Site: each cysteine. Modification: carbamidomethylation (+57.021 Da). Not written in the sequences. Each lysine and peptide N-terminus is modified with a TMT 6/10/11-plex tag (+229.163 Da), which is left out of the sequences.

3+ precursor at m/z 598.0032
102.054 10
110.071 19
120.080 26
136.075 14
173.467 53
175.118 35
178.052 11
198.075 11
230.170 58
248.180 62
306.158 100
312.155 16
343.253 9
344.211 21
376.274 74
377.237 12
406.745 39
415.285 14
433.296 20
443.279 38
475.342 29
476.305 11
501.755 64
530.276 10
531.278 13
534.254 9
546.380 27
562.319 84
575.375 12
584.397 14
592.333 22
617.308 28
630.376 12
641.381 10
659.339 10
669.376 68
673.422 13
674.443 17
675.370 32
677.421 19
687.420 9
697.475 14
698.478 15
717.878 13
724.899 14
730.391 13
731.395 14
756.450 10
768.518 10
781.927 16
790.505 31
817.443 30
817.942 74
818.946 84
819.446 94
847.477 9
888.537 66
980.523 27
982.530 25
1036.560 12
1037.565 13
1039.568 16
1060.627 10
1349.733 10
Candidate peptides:
1. NVPEPVDLMAVK + a sodium ion in place of a proton (+21.982 Da) (site open) | 0.90
Precursor neutral mass: 1790.988 Da
Peaks accounted for:
- 562.319: y_8++
- 376.274: y_1
- 669.376: b_4
- 230.170: tag ion
- 443.279: b_2
- 675.370: y_10++
- 790.505: y_5
- 475.342: y_2
- 546.380: y_3
- 592.333: prec-NH3+++
- 344.211: b_1
- 677.421: y_4
- 415.285: a_2
- 724.899: y_11++
- 102.054: imm. E
- 1349.733: y_10
- 641.381: a_4
- 847.477: b_6-H2O

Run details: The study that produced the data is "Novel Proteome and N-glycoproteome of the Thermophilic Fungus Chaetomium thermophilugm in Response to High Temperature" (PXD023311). Taxonomy: Thermochaetoides thermophila. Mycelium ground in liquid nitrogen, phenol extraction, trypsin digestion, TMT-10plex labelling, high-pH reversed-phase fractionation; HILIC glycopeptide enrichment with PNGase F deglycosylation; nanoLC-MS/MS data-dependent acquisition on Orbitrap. Enzyme used for proteolysis: trypsin. Measured on Q Exactive Plus (HCD).